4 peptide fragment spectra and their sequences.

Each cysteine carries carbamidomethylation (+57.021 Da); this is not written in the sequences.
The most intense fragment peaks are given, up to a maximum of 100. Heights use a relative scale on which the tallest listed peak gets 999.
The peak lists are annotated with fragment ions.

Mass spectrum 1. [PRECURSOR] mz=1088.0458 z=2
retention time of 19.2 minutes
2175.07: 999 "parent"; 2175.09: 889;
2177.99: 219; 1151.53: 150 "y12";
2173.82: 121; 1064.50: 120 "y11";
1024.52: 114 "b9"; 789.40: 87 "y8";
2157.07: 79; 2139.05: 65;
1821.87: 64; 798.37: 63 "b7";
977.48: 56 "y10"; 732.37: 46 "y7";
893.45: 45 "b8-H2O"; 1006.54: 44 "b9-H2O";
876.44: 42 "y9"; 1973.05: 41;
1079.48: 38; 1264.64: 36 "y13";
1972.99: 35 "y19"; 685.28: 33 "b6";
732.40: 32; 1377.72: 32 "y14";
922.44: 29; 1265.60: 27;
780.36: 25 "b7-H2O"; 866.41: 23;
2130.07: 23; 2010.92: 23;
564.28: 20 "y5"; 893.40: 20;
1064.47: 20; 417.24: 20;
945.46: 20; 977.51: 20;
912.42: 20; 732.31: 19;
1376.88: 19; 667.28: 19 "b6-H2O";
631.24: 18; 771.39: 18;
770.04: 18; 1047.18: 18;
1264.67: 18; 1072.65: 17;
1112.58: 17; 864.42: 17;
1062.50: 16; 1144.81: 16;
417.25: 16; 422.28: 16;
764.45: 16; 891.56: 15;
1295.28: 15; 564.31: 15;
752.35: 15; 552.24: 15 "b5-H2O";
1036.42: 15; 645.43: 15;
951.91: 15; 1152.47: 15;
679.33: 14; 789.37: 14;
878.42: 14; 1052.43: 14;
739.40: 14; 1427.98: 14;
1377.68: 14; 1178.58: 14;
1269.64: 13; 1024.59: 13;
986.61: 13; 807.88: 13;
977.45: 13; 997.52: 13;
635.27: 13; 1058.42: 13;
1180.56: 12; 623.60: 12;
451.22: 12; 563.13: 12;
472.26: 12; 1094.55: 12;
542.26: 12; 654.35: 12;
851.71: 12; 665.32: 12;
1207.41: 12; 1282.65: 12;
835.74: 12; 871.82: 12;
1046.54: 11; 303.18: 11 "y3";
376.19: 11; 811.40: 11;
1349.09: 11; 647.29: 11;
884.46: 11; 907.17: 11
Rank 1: TTYGFDILLSSTSGPAFNAGR (confidence 99%)

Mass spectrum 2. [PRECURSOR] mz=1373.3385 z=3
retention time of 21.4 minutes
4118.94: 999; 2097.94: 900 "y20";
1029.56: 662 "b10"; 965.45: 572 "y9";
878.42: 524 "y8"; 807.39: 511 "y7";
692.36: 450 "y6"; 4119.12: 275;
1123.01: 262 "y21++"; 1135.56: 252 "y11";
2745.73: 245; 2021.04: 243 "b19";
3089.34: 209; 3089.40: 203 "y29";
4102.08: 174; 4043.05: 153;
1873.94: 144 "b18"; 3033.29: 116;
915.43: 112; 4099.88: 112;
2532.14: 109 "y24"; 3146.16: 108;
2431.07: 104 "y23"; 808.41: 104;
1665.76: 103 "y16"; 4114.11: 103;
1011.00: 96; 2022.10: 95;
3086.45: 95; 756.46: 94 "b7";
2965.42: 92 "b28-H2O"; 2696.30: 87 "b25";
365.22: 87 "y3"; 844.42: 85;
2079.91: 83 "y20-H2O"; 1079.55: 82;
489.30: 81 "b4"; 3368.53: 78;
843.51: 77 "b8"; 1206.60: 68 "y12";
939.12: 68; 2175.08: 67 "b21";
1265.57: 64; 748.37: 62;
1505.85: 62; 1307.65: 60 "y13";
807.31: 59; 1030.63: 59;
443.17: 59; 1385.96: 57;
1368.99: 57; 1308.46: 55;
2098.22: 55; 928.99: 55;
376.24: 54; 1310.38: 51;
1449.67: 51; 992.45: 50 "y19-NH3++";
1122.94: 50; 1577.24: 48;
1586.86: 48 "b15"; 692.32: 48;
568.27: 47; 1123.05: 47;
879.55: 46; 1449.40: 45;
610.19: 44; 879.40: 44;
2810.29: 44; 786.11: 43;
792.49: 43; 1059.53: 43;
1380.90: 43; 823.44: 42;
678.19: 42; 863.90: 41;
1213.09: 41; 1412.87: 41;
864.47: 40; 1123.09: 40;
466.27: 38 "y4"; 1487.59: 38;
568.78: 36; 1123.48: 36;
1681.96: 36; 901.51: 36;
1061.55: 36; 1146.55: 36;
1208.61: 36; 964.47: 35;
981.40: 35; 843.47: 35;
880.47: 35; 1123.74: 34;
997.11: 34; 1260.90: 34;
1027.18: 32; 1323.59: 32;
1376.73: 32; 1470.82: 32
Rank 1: VLYLGPLSGEPPSYLTGEFPGDYGWDTAGLSADPETFAK (confidence 90%)

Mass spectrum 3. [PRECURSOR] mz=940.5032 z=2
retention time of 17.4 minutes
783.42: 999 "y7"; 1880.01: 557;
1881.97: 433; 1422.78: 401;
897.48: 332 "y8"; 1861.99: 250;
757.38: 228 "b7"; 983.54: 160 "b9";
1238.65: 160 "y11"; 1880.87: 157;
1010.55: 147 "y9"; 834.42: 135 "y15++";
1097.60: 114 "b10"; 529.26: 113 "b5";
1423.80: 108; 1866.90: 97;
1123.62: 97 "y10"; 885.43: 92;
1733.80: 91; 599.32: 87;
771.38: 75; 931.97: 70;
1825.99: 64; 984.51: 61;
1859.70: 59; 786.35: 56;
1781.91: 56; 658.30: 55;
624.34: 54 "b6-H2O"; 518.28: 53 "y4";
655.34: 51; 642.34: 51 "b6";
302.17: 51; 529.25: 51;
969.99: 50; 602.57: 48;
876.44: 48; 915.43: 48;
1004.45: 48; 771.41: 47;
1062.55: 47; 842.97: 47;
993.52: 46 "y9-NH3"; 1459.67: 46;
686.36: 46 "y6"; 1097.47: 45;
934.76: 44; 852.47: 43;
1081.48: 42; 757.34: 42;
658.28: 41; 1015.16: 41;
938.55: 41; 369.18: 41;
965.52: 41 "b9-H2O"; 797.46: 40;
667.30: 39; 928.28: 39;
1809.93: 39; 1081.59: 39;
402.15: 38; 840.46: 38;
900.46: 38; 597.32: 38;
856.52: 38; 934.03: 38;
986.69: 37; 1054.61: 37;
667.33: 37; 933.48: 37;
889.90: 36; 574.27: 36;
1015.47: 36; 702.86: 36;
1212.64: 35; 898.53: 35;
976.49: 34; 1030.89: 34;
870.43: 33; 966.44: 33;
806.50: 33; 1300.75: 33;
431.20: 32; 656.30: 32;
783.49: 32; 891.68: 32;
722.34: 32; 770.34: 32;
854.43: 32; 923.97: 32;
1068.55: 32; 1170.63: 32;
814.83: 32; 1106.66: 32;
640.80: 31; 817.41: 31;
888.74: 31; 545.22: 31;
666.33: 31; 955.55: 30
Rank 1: VLSNDIDLLNPPAELEK (confidence 99%)

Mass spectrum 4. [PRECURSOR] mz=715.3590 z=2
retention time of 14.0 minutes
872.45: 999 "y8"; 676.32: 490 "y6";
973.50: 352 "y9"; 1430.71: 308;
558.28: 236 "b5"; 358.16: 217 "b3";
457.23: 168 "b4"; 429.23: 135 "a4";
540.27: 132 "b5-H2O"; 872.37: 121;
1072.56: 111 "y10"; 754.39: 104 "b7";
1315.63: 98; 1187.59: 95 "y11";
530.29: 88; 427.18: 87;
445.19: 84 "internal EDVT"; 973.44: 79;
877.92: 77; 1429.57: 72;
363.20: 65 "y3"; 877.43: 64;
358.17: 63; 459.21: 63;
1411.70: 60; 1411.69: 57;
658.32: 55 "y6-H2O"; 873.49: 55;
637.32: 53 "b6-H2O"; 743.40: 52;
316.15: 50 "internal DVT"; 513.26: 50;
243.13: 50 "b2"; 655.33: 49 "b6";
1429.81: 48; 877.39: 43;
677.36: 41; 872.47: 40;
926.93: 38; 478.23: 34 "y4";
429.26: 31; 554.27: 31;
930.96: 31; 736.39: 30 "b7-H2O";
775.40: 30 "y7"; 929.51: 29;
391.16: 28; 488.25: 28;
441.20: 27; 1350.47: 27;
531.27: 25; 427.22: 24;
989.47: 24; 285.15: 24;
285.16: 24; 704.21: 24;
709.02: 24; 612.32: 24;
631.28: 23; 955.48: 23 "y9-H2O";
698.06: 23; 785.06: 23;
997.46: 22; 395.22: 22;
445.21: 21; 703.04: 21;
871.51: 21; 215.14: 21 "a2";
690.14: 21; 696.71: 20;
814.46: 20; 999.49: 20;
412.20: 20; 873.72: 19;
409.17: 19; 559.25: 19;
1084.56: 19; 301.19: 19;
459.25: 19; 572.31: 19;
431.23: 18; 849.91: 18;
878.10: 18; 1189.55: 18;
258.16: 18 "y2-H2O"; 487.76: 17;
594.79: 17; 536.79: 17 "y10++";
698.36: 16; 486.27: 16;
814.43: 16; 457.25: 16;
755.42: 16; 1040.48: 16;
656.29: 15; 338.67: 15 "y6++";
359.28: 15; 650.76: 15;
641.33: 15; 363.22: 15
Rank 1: IEDVTPVPTDSTR (confidence 95%)

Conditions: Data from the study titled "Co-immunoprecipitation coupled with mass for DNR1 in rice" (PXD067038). The sample was sourced from Oryza sativa. The study seeks protein interactors of DNR1, a rice factor regulating nitrogen use efficiency. DNR1-Flag was immunoprecipitated from transgenic rice lines and co-purified proteins were identified by mass spectrometry. Recorded for this sample: strain: Zhonghua 11; genotype: pAct::DNR1-Flag transgenic; treatment: anti-Flag co-immunoprecipitation of DNR1-Flag; extract: anti-Flag immunoprecipitate, gel band. Proteolytic enzyme: trypsin. Setup: autoflex, CID.